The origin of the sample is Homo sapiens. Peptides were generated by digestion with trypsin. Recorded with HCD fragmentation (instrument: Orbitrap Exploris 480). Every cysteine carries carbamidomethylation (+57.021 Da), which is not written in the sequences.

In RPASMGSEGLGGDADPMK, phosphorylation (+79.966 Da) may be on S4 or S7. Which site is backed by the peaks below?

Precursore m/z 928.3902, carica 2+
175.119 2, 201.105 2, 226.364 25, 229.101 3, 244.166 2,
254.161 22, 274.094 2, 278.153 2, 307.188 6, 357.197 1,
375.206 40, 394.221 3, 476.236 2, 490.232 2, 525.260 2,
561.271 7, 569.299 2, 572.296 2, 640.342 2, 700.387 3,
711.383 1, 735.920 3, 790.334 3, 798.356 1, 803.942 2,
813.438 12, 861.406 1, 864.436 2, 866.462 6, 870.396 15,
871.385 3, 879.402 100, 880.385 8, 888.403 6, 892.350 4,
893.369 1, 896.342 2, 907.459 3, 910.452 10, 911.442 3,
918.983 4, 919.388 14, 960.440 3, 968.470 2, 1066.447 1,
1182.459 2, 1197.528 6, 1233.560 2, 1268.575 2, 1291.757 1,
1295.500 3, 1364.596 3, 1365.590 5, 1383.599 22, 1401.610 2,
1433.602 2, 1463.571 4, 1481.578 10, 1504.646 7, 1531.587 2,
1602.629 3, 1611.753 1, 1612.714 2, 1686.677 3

The location is S4: RPAS[+79.9663]MGSEGLGGDADPMK. y13 at 1233.560 and y14 at 1364.596 will fit S4 but will not fit S7.

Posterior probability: 90%
Ion assignments: y2 278.153, y3 375.206, y4 490.232, y5 561.271, y8 790.334, y10 960.440, y13 1233.560, y14 1364.596, y15 1531.587, y16 1602.629, b2 254.161, b8 896.342, b10 1066.447, b13 1295.500, b15 1481.578, y3-H2O 357.197, y15-H3PO4 1433.602, y16-H3PO4 1504.646, b3-H2O 307.188, b4-H3PO4 394.221, b5-H3PO4 525.260, b8-H3PO4 798.356, b10-H3PO4 968.470, b13-H3PO4 1197.528, b14-H3PO4 1268.575, b15-H3PO4 1383.599, b15-H2O 1463.571, precursor-H3PO4++ 879.402, precursor-H2O++ 919.388, int PM-CO 201.105, int PM 229.101